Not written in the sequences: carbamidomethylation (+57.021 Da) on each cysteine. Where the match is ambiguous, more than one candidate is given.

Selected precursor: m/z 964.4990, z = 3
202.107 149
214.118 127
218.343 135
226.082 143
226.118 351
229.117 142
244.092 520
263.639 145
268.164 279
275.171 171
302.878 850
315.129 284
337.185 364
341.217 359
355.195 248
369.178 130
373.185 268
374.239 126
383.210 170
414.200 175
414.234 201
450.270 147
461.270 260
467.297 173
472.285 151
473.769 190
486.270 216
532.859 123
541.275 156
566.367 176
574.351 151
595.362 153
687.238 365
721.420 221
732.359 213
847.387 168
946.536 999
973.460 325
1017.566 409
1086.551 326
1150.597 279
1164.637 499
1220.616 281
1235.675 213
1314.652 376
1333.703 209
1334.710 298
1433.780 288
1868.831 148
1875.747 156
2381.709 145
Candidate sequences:
1. (+26.02)-AGLSLKDM(+15.99)DLIDVNEAFAPQFLSVQK - 0.85
Cleavages seen: 14 of 25
Source protein: 3-ketoacyl-CoA thiolase, mitochondrial (Acaa2, Q8BWT1)
Position in protein: 307-332
Organism: Mus musculus
Precursor neutral mass: 2890.475 Da
Order not fixed by the main ion series: A1-L3, L5-D9, I11-D12, V13-E15, P19-Q20, Q25-K26
Matched peaks: 946.536: y8, 244.092: int(NE), 1164.637: y10, 1017.566: y9, 1314.652: b12, 337.185: b4-H2O, 226.118: int(PQ), 1086.551: b10, 973.460: b9, 315.129: int(NEA), 268.164: b3, 373.185: int(PQF), 461.270: y4, 355.195: b4, 721.420: y6, 486.270: int(PQFL), 1235.675: y11, 473.769: y8++, 414.200: int(VNEA), 275.171: y2, 574.351: y5, 450.270: b5-H2O, 226.082: int(NE-H2O), 229.117: int(DL), 214.118: int(VN), 374.239: y3

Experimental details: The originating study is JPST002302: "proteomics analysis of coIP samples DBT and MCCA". The sample was prepared from Mus musculus. The proteins were cleaved with trypsin. The instrument was Q Exactive, and the fragmentation method was HCD.